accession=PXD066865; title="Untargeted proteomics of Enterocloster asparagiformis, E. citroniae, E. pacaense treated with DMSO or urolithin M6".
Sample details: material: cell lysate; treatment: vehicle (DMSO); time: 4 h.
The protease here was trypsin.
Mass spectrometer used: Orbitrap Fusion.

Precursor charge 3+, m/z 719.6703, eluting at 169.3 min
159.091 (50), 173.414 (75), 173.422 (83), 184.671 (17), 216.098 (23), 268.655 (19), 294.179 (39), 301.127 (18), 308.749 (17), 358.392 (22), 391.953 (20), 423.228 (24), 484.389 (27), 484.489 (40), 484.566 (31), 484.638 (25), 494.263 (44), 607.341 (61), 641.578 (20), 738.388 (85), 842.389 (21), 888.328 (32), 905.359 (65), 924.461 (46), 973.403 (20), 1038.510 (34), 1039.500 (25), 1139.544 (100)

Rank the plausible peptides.
LGGDDFDNAITNWMIAEFK - near certain, 99%

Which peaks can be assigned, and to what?
1139.544 y9, 738.388 y6, 905.359 b9, 607.341 y5, 159.091 immonium W, 924.461 y7, 494.263 y4, 294.179 y2, 1038.510 y8, 888.328 b9-NH3, 423.228 y3, 216.098 internal TN, 301.127 internal NW

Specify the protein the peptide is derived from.
Chaperone protein DnaK (dnaK, A0A3E2VLI7, Enterocloster citroniae), residues 198 to 216; it is shared, with other genes numbering 1.

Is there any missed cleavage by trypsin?
No.